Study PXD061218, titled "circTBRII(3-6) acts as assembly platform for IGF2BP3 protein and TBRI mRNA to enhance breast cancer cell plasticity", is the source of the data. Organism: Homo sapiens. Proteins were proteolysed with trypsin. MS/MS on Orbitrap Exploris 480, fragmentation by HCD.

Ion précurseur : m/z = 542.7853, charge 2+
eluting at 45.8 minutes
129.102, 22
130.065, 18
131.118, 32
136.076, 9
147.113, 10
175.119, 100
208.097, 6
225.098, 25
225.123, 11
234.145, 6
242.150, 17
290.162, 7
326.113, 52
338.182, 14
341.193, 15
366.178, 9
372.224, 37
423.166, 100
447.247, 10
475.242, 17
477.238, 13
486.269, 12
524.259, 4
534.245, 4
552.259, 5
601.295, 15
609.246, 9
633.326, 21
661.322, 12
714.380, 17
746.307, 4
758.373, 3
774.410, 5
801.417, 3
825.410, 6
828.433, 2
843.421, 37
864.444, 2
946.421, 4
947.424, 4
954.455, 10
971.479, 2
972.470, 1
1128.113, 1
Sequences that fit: {"LQELDNPGAK": "50%", "IQELDNPGAK": "50%"}
Leucine and isoleucine cannot be told apart here.
Peak identities (top candidate): 147.113 [y1], 372.224 [y4], 486.269 [y5], 601.295 [y6], 714.380 [y7], 843.421 [y8], 971.479 [y9], 242.150 [b2], 129.102 [y1-H2O], 825.410 [y8-H2O], 954.455 [y9-NH3], 477.238 [y9-H2O 2+], 225.123 [b2-NH3]